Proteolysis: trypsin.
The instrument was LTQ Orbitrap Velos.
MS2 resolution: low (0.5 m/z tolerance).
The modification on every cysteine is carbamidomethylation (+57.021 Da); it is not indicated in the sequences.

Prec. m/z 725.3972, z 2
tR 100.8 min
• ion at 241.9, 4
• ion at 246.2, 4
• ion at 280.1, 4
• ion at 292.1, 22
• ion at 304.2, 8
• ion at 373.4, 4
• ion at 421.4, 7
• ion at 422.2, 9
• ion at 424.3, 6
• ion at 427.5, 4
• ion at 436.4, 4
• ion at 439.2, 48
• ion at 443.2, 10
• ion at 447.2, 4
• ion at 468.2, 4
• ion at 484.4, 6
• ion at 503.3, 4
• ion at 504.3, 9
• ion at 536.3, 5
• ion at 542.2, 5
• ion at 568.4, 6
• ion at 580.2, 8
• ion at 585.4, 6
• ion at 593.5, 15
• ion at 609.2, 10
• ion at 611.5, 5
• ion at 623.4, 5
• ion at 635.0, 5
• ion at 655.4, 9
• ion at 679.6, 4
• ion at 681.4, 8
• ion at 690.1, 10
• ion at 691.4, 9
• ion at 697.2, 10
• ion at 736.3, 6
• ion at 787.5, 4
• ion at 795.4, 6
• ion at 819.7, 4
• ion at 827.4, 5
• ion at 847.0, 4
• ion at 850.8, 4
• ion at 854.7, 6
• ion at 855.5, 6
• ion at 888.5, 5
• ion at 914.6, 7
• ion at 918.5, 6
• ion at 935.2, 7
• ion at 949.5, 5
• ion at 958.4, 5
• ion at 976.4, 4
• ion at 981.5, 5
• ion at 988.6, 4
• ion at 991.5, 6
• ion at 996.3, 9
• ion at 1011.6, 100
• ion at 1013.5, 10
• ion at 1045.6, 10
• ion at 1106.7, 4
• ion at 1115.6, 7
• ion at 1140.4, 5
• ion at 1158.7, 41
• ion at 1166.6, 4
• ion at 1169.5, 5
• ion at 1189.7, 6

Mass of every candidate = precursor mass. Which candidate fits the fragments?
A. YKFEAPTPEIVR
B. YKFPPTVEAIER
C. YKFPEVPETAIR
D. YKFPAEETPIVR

D
Ion types: b and y; matched: 8 for A, 8 for B, 7 for C and 11 for D.

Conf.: 99%
Ion assignments: 484.4: y4, 585.4: y5, 914.6: y8, 1011.6: y9, 1158.7: y10, 292.1: b2, 439.2: b3, 536.3: b4, 736.3: b6, 568.4: y5-NH3, 421.4: b3-H2O, 422.2: b3-NH3, 1045.6: b9-H2O